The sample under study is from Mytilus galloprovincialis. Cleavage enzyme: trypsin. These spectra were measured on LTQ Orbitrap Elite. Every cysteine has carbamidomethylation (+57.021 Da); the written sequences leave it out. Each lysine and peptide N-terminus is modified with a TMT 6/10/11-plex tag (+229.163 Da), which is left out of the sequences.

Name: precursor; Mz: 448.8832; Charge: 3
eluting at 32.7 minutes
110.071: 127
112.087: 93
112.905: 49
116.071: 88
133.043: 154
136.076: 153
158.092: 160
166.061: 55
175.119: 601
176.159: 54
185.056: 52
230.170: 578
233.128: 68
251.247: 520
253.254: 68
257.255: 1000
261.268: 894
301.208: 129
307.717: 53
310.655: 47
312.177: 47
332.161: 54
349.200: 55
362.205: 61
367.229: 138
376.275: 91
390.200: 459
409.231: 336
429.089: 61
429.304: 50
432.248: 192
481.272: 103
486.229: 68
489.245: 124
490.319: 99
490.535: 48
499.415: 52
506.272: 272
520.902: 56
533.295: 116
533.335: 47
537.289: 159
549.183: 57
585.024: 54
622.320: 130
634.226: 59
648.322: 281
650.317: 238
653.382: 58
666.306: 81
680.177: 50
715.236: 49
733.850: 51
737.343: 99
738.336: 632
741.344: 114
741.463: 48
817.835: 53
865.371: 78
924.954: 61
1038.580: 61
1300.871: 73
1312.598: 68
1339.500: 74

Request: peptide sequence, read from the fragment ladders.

The precursor sits at m/z 448.8832 with charge 3+, so the neutral mass is 1343.628 Da.

y series from the C-terminal end, starting value H2O + H+ (19.018):
y1 175.119: +156.101 = R
y2 312.177: +137.058 = H
y3 409.231: +97.054 = P
y? 537.289: +128.058 = tentatively Q, or A + G, order unknown
The last y ion falls 807.35 short of MH+, which corresponds to residues not identified by this step

b series, N-terminal residue first, counted from a proton (1.007):
b1 301.208: +300.201 = A with the terminal +229.16
b2 432.248: +131.040 = M
b3 533.295: +101.047 = T
b4 648.322: +115.027 = D
b6 865.371: +217.049 = tentatively C(+57.02) + G, order unknown

The complement of y 537.289 lies 160.03 from b 648.322: C(+57.02)
The complement of y 537.289 lies 57.02 from b 865.371: G
The complement of y 409.231 lies 71.04 from b 865.371: A

With a calculated mass of 1343.628 Da, AMTDCGAPHR is the matched peptide.

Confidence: almost certain
Fragment matches:
- immonium H, 110.07
- immonium R-NH3, 112.09
- immonium C(cam), 133.04
- y1-NH3, 158.09
- y1, 175.12
- intact tag, 230.17
- b1, 301.21
- y2, 312.18
- y3, 409.23
- b2, 432.25
- b3, 533.30
- y5, 537.29
- b4, 648.32
- b6, 865.37